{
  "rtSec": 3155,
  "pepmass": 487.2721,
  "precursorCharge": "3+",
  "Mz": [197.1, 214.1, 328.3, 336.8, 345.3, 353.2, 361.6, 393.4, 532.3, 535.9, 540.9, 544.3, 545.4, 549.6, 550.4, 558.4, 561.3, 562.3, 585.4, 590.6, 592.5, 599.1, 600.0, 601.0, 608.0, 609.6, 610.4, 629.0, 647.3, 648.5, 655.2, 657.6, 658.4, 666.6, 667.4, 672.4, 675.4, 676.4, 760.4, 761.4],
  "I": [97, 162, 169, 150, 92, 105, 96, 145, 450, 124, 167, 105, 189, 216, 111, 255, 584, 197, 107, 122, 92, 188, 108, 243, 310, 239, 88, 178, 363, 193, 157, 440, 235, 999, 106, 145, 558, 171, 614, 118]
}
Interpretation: KLEK(+58.01)DLNSEVVK
Confidence: 0.70
Also possible: none
Peak labels:
- 214.1: a2
- 336.8: b5 2+
- 345.3: y3
- 353.2: b3-H2O
- 393.4: b6 2+
- 544.3: y5-NH3
- 545.4: y9 2+
- 558.4: b9 2+
- 561.3: y5
- 562.3: y5 iso1
- 608.0: b10 2+
- 657.6: b11 2+
- 666.6: y11 2+
- 672.4: b5
- 675.4: y6
- 676.4: y6 iso1

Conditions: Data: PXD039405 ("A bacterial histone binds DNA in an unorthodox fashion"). Sample conditions: organism: Bdellovibrio bacteriovorus; material: cells; extract: sucrose gradient top fraction (soluble cytosolic proteins); method: LTQ Orbitrap Velos, CID, 120 min stepped gradient. Digested with trypsin. For these spectra the fragmentation method was CID. Expect fragment mass errors of up to 0.5 m/z.